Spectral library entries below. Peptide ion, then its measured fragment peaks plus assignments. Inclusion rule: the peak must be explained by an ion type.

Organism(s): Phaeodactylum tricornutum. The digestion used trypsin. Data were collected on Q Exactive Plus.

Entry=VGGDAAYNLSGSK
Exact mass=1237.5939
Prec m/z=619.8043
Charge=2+
m/e	INTENSITY	Ion
86.097	999	imm. L/I
87.056	135	imm. N
129.102	926	a2
130.086	247	y1-NH3
136.075	670	imm. Y
147.113	394	y1
157.097	233	b2
173.128	96	int LS-CO
201.123	116	int LS
214.118	75	b3
230.076	148	int GGD
234.146	44	y2
244.091	79	int GDA
291.166	84	y3
301.113	109	int GGDA
329.145	72	b4
378.196	157	y4
587.318	111	y6-H2O
605.322	158	y6
768.391	237	y7
839.424	195	y8
910.456	73	y9
1082.495	77	y11
1139.524	162	y12
$$$$
Probability correct: 99%